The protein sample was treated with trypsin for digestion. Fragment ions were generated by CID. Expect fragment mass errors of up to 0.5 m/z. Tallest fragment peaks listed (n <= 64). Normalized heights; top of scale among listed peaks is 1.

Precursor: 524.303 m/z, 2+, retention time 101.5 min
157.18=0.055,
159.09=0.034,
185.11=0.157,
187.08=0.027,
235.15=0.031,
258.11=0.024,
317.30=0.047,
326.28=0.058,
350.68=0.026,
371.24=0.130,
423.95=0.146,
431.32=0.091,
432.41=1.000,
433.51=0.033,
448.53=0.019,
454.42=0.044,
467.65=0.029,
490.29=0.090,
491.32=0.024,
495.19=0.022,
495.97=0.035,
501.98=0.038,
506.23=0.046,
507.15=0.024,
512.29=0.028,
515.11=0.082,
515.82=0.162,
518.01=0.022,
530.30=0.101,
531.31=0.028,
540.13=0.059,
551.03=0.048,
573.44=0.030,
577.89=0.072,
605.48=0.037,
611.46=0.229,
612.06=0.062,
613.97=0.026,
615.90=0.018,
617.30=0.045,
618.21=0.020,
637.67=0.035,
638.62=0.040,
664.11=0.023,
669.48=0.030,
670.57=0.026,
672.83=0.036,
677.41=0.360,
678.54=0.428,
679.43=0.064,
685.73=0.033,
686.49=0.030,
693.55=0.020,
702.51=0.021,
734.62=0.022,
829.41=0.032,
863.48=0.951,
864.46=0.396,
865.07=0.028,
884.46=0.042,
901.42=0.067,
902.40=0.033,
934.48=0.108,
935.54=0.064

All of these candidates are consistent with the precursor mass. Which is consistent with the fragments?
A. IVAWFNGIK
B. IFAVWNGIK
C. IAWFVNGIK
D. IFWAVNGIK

Selected: C, IAWFVNGIK. Matched b and y ions: 7 for A, 6 for B, 13 for C and 8 for D.

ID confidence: 99%
Peak assignments: {"a2": 157.18, "immonium W": 159.09, "b2": 185.11, "y3": 317.30, "b3": 371.24, "y4": 431.32, "y7²⁺": 432.41, "a4": 490.29, "y5-H2O": 512.29, "precursor-H2O²⁺": 515.11, "y5": 530.30, "y5 13C": 531.31, "b5": 617.30, "b5 13C": 618.21, "y6": 677.41, "y7": 863.48, "y7 13C": 864.46, "b8-NH3": 884.46, "b8": 901.42, "b8 13C": 902.40, "y8": 934.48, "y8 13C": 935.54}